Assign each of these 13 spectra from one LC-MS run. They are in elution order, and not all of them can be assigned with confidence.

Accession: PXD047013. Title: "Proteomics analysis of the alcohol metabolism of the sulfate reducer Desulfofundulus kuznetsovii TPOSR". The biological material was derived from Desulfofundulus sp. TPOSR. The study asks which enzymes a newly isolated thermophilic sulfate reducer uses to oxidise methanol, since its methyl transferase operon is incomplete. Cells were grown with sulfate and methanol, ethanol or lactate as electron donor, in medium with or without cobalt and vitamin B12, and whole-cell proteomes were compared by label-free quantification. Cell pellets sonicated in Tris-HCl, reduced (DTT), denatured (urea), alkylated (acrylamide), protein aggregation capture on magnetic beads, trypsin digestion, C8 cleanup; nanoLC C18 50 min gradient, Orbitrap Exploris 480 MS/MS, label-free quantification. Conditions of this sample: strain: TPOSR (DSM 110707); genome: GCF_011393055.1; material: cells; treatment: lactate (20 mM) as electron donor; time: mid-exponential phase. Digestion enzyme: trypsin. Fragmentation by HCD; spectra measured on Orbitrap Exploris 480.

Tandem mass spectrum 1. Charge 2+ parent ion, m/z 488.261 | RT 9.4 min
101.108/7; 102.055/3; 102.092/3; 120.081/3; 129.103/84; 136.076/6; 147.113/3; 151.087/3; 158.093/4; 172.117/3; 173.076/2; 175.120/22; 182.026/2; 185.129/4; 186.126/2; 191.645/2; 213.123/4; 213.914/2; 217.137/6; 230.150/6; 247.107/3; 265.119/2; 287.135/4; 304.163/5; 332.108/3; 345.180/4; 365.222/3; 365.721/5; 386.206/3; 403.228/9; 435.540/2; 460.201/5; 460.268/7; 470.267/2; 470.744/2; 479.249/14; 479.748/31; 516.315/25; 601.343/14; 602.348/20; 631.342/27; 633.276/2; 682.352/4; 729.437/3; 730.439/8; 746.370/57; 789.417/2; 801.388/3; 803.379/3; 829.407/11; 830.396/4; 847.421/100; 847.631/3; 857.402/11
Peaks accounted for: none
What it could be: unknown

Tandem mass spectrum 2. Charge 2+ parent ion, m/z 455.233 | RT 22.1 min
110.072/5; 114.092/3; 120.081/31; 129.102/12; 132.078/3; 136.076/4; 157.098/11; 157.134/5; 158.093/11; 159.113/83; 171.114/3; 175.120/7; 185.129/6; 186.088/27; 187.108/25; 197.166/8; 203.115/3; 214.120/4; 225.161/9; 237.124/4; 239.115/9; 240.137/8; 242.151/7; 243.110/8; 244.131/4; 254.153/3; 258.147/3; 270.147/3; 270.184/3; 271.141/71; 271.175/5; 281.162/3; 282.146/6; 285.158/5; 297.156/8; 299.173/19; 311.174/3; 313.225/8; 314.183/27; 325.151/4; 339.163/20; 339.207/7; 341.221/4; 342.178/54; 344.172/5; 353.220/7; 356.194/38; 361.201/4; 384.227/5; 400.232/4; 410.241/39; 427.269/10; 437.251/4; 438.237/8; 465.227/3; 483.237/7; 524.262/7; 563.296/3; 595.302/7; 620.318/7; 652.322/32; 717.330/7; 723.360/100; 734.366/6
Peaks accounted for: 175.120 -> y1 +R | 361.201 -> y2 +W | 524.262 -> y3 +Y | 595.302 -> y4 +A | 652.322 -> y5 +G | 723.360 -> y6 +A | 187.108 -> b2 +SV | 258.147 -> b3 +A | 158.093 -> y1-NH3 | 344.172 -> y2-NH3 | 240.137 -> b3-H2O | 297.156 -> b4-H2O | 159.113 -> a2 | 299.173 -> VAGA internal | 136.076 -> Imm-Y
What it could be:
- SVAGAYWR (99%)
Mods: none
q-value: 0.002
Source protein: Threonine--tRNA ligase (thrS, A0A1M6F7E6)
Stretches of unproven order: S1-V2

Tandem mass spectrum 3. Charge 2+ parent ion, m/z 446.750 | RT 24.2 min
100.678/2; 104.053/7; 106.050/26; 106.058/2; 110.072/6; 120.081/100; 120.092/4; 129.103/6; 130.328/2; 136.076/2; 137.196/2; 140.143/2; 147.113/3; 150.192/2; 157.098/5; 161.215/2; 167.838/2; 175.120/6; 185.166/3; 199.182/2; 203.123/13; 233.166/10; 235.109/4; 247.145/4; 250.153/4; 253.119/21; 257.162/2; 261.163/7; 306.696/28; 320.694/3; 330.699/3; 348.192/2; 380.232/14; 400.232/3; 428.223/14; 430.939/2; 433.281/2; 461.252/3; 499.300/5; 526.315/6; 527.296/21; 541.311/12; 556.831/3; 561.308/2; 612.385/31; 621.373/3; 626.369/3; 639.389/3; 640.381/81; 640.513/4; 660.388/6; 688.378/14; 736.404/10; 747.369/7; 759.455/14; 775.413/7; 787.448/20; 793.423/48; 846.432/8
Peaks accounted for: 106.050 -> y1 +S | 253.119 -> y2 +F | 621.373 -> y5 +RVL | 736.404 -> y6 +D | 793.423 -> y7 +G | 157.098 -> b2 +VG | 428.223 -> b4 +DR | 527.296 -> b5 +V | 640.381 -> b6 +L | 320.694 -> b6^2 | 787.448 -> b7 +F | 235.109 -> y2-H2O | 348.192 -> y3-H2O | 775.413 -> y7-H2O | 129.103 -> a2 | 400.232 -> a4 | 499.300 -> a5 | 612.385 -> a6 | 759.455 -> a7 | 233.166 -> LF-CO internal | 261.163 -> LF internal | 120.081 -> Imm-F
What it could be:
- VGDRVLFS (99%)
Mods: none
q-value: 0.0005
Source protein: Co-chaperonin GroES (groES, A0A1M6E6F8)
Stretches of unproven order: none

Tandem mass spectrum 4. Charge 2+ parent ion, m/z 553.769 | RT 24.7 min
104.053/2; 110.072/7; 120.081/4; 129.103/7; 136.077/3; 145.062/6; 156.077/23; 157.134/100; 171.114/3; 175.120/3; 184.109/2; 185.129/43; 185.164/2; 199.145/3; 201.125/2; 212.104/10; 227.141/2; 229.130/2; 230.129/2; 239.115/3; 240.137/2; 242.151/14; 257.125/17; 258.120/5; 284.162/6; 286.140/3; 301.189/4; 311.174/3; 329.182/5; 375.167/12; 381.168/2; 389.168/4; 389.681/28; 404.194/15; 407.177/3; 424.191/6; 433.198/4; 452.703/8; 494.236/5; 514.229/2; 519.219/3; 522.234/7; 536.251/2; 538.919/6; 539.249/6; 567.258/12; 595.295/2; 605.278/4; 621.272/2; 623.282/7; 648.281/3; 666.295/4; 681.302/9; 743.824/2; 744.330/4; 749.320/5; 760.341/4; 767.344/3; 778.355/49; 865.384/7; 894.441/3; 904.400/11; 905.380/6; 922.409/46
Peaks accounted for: 156.077 -> y1 +H | 257.125 -> y2 +T | 404.194 -> y3 +F | 567.258 -> y4 +Y | 681.302 -> y5 +N | 778.355 -> y6 +P | 389.681 -> y6^2 | 865.384 -> y7 +S | 433.198 -> y7^2 | 922.409 -> y8 +G | 185.129 -> b2 +AL | 242.151 -> b3 +G | 329.182 -> b4 +S | 239.115 -> y2-H2O | 760.341 -> y6-H2O | 381.168 -> y6-NH3^2 | 424.191 -> y7-H2O^2 | 904.400 -> y8-H2O | 905.380 -> y8-NH3 | 452.703 -> y8-H2O^2 | 311.174 -> b4-H2O | 157.134 -> a2 | 301.189 -> a4 | 145.062 -> GS internal | 171.114 -> LG internal | 184.109 -> PN-CO internal | 212.104 -> PN internal | 375.167 -> PNY internal | 522.234 -> PNYF internal | 623.282 -> PNYFT internal | 110.072 -> Imm-H | 120.081 -> Imm-F | 136.077 -> Imm-Y
What it could be:
- ALGSPNYFTH (99%)
Mods: none
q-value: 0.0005
Stretches of unproven order: A1-L2

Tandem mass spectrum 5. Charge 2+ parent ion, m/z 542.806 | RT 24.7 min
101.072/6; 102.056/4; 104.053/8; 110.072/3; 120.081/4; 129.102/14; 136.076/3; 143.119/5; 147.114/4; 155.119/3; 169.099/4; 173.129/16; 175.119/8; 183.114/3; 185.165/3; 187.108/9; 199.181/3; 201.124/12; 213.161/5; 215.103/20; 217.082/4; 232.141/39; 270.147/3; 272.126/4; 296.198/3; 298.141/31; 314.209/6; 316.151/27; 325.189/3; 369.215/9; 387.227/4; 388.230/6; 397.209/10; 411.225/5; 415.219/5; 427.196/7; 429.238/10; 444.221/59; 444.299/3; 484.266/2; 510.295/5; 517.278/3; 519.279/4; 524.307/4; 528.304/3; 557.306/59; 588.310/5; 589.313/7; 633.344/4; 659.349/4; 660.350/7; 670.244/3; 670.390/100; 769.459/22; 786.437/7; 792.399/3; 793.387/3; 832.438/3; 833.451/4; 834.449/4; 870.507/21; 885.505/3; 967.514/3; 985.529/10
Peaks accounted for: 175.119 -> y1 +R | 232.141 -> y2 +G | 444.221 -> y4 +PN(+0.98) | 557.306 -> y5 +L | 670.390 -> y6 +L | 769.459 -> y7 +V | 870.507 -> y8 +T | 985.529 -> y9 +D | 215.103 -> b2 +VD | 316.151 -> b3 +T | 415.219 -> b4 +V | 528.304 -> b5 +L | 427.196 -> y4-NH3 | 967.514 -> y9-H2O | 484.266 -> y9-H2O^2 | 298.141 -> b3-H2O | 397.209 -> b4-H2O | 510.295 -> b5-H2O | 187.108 -> a2 | 387.227 -> a4 | 173.129 -> TV-CO internal | 183.114 -> TV-H2O internal | 185.165 -> VL-CO internal | 201.124 -> TV internal | 213.161 -> VL internal | 217.082 -> DT internal | 296.198 -> TVL-H2O internal | 314.209 -> TVL internal | 429.238 -> DTVL internal
What it could be:
- VDTVLLPN(+0.98)GR (99%)
Mods: deamidation on N8
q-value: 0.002
Source protein: ADP-ribose pyrophosphatase (SAMN02745219_03176, A0A1M6LKS8)
Stretches of unproven order: P7-N8

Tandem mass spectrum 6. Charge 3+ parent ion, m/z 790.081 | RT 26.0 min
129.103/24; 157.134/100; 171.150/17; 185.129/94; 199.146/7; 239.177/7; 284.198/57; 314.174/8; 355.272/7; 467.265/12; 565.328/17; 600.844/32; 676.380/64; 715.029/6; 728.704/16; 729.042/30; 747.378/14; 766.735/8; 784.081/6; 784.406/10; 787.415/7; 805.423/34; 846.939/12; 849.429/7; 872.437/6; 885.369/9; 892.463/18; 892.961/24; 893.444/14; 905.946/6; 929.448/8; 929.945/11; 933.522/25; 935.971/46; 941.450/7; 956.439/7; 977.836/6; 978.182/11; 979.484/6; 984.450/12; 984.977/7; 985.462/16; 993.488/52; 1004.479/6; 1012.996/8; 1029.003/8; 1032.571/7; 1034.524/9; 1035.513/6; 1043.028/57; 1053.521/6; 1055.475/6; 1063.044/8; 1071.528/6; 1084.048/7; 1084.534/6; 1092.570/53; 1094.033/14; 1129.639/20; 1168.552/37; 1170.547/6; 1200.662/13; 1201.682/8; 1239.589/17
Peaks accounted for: none
What it could be: no reliable match

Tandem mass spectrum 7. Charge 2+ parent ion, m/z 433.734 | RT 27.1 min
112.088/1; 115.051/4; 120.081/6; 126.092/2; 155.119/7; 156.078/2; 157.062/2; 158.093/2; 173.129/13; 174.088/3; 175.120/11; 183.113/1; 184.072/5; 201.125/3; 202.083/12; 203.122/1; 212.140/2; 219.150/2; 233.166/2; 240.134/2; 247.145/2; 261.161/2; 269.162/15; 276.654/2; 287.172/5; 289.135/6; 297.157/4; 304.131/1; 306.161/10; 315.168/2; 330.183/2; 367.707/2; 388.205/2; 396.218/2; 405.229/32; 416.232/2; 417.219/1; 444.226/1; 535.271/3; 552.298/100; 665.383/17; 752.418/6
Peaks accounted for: 175.120 -> y1 +R | 306.161 -> y2 +M | 405.229 -> y3 +V | 552.298 -> y4 +F | 276.654 -> y4^2 | 665.383 -> y5 +L | 752.418 -> y6 +S | 115.051 -> b2 +GG | 202.083 -> b3 +S | 315.168 -> b4 +L | 158.093 -> y1-NH3 | 289.135 -> y2-NH3 | 388.205 -> y3-NH3 | 535.271 -> y4-NH3 | 367.707 -> y6-H2O^2 | 396.218 -> y7-H2O^2 | 184.072 -> b3-H2O | 297.157 -> b4-H2O | 444.226 -> b5-H2O | 174.088 -> a3 | 287.172 -> a4 | 173.129 -> SL-CO internal | 183.113 -> SL-H2O internal | 201.125 -> SL internal | 219.150 -> FV-CO internal | 233.166 -> LF-CO internal | 247.145 -> FV internal | 261.161 -> LF internal | 112.088 -> Imm-R-NH3 | 120.081 -> Imm-F
What it could be:
- GGSLFVMR (99%)
Mods: none
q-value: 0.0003
Source protein: CO-methylating acetyl-CoA synthase corrinoid iron-sulfur protein small subunit /acetyl-CoA decarbonylase/synthase delta subunit (SAMN02745219_00977, A0A1M6DMW6)
Stretches of unproven order: none

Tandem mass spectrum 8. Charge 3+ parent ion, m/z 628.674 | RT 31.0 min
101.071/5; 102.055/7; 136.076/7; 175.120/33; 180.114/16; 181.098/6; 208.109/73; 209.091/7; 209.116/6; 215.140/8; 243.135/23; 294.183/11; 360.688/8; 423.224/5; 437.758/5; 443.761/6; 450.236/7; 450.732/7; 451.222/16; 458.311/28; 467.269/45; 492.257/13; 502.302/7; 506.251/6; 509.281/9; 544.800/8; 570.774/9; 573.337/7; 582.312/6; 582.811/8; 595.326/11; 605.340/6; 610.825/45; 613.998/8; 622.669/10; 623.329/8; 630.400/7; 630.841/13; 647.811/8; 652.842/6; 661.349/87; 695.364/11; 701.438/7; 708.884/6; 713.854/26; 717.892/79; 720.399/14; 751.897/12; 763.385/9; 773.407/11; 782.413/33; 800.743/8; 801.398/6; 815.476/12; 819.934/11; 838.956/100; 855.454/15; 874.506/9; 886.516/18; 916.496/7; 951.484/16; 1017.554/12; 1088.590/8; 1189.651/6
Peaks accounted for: none
What it could be: none found

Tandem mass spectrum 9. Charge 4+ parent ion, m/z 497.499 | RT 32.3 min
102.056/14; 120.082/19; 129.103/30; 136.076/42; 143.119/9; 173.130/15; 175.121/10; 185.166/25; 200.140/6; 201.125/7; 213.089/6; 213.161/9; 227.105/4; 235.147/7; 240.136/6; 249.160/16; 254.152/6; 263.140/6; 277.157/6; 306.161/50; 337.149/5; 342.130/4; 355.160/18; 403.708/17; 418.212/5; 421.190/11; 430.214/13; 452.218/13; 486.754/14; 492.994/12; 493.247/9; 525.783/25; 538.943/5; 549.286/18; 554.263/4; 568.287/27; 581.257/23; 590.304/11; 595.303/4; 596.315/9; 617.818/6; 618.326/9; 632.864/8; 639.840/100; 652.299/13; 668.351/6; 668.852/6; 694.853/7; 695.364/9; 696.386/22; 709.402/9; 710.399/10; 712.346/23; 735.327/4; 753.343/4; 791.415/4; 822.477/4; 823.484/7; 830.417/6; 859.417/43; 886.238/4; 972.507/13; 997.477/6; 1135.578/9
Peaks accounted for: 175.121 -> y1 +R | 306.161 -> y2 +M | 421.190 -> y3 +D | 549.286 -> y4 +K | 712.346 -> y5 +Y | 859.417 -> y6 +F | 430.214 -> y6^2 | 972.507 -> y7 +I | 486.754 -> y7^2 | 1135.578 -> y8 +Y | 568.287 -> y8^2 | 617.818 -> y9^2 +V | 668.351 -> y10^2 +T | 240.136 -> b2 +(-18.01)-EK | 355.160 -> b3 +D | 452.218 -> b4 +P | 581.257 -> b5 +E | 652.299 -> b6 +A | 753.343 -> b7 +T | 694.853 -> y11-H2O^2 | 695.364 -> y11-NH3^2 | 337.149 -> b3-H2O | 735.327 -> b7-H2O | 997.477 -> b9-H2O | 492.994 -> p-H2O^4 | 493.247 -> p-NH3^4 | 173.130 -> TV-CO internal | 201.125 -> TV internal | 213.089 -> DP internal | 227.105 -> PE internal | 235.147 -> VY-CO internal | 249.160 -> YI-CO internal | 263.140 -> VY internal | 277.157 -> YI internal | 342.130 -> DPE internal | 554.263 -> FYKD internal | 102.056 -> Imm-E | 120.082 -> Imm-F | 136.076 -> Imm-Y | 668.852 -> y10^2 isotope
What it could be:
- (-18.01)-EKDPEATVYIFYKDMR (70%)

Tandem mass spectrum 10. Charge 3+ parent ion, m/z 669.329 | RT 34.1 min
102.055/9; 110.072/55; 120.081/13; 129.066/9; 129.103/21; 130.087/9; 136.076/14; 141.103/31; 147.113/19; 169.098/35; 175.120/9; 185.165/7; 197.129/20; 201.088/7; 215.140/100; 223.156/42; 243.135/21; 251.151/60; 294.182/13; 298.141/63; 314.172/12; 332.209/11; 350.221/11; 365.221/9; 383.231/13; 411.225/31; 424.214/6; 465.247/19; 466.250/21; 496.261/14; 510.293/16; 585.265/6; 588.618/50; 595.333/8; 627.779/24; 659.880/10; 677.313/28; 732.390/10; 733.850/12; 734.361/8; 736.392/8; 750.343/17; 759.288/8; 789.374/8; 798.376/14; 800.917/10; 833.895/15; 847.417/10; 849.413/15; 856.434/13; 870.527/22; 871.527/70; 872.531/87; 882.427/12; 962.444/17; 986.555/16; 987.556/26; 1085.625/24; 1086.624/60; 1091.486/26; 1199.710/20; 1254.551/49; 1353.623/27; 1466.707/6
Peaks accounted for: 147.113 -> y1 +K | 294.182 -> y2 +F | 365.221 -> y3 +A | 496.261 -> y4 +M | 595.333 -> y5 +V | 732.390 -> y6 +H | 847.417 -> y7 +D | 424.214 -> y7^2 | 962.444 -> y8 +D | 1091.486 -> y9 +E | 1254.551 -> y10 +Y | 627.779 -> y10^2 | 1353.623 -> y11 +V | 677.313 -> y11^2 | 1466.707 -> y12 +I | 733.850 -> y12^2 | 798.376 -> y13^2 +E | 833.895 -> y14^2 +A | 882.427 -> y15^2 +P | 588.618 -> y15^3 | 243.135 -> b2 +EI | 411.225 -> b4 +PA | 129.103 -> y1-H2O | 130.087 -> y1-NH3 | 789.374 -> y13-H2O^2 | 102.055 -> a1 | 215.140 -> a2 | 383.231 -> a4 | 298.141 -> PAE internal | 314.172 -> AEI internal | 510.293 -> PAEIV internal | 110.072 -> Imm-H | 120.081 -> Imm-F | 136.076 -> Imm-Y
What it could be:
- EIPAEIVYEDDHVMAFK (75%)

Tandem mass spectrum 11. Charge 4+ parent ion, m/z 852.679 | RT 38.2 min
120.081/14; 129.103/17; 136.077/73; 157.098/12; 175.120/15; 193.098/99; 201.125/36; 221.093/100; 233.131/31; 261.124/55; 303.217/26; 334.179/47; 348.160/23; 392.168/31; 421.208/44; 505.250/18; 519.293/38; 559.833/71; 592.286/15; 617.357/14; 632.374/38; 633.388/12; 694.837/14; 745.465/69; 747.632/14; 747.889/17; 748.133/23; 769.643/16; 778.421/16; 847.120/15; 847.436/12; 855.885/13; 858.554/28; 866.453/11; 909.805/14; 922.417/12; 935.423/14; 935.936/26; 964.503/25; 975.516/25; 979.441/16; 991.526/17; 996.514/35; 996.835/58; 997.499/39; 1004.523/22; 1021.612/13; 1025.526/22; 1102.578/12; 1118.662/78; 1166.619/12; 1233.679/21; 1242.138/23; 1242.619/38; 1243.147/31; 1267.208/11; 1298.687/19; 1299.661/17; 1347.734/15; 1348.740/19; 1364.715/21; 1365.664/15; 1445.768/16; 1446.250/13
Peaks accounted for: none
What it could be: no peptide assigned

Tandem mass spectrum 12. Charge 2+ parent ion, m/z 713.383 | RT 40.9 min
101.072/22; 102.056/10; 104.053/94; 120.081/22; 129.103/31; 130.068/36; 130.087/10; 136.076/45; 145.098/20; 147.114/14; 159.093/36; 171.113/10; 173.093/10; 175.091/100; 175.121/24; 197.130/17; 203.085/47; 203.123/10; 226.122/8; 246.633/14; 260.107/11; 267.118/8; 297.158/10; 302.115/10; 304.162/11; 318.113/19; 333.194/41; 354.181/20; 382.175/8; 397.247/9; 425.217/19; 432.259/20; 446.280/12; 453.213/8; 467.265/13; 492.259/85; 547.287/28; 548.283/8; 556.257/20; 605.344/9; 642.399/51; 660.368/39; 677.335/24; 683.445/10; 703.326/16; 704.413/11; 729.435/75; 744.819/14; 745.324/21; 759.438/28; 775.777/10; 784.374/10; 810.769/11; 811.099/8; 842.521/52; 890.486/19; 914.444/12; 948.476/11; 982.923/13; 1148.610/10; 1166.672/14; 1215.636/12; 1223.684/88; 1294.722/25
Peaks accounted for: 147.114 -> y1 +K | 333.194 -> y2 +W | 446.280 -> y3 +L | 642.399 -> y5 +PV | 729.435 -> y6 +S | 842.521 -> y7 +L | 1166.672 -> y11 | 1223.684 -> y12 +G | 1294.722 -> y13 +A | 203.085 -> b2 +MA | 260.107 -> b3 +G | 784.374 -> b9 | 129.103 -> y1-H2O | 130.087 -> y1-NH3 | 175.091 -> a2 | 171.113 -> GL internal | 197.130 -> PV internal | 397.247 -> LSPV internal | 104.053 -> Imm-M | 159.093 -> Imm-W
What it could be:
- MAGGD(-18.01)GLLSPVLWK (85%)
Mods: dehydration on D5
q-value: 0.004
Stretches of unproven order: G4-L7, P10-V11

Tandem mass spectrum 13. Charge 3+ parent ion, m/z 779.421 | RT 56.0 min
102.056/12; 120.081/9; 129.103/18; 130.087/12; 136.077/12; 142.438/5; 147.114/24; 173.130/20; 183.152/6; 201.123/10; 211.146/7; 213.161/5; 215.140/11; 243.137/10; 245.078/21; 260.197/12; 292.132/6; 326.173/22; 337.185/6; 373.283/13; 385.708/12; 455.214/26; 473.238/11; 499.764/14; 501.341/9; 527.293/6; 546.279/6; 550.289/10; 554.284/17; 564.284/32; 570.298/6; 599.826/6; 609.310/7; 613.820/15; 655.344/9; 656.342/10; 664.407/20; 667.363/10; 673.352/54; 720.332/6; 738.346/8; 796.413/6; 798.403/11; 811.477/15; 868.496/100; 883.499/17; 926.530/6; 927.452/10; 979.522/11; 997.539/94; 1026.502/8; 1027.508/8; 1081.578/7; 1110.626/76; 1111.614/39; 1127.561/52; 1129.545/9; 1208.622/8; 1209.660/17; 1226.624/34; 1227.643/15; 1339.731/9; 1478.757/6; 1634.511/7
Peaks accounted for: none
What it could be: unassigned